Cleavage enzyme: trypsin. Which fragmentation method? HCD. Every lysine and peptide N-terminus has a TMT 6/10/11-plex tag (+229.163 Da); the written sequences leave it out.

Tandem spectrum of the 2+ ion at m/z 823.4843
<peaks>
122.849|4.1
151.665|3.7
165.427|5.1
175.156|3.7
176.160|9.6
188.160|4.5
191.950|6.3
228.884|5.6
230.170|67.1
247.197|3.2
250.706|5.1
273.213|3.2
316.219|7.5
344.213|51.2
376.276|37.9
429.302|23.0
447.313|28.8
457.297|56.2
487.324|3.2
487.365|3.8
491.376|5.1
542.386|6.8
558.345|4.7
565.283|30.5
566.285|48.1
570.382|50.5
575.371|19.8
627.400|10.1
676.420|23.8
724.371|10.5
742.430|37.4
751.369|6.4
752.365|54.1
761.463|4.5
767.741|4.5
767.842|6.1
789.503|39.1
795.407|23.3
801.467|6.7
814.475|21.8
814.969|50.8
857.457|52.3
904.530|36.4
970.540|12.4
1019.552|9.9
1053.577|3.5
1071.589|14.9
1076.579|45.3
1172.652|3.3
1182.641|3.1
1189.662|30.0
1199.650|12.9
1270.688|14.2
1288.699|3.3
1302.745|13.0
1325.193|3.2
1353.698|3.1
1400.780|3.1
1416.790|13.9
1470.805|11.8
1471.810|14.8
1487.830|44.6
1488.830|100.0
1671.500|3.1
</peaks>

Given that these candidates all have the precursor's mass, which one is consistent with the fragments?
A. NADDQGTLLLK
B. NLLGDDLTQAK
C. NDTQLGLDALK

Pick B, NLLGDDLTQAK.

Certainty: 0.99
Labelled peaks: 230.17 is tag ion, 457.30 is b2, 857.46 is b6, 344.21 is b1, 814.97 is precursor-NH3²⁺, 570.38 is b3, 1076.58 is y8, 789.50 is y5, 376.28 is y1, 742.43 is b5, 904.53 is y6, 1189.66 is y9, 447.31 is y2, 676.42 is y4, 429.30 is a2, 814.48 is precursor-H2O²⁺, 575.37 is y3, 1071.59 is b8, 1270.69 is b10, 1302.75 is y10, 1199.65 is b9, 970.54 is b7, 627.40 is b4, 1019.55 is y7, 316.22 is a1, 542.39 is a3, 558.35 is y3-NH3, 1053.58 is b8-H2O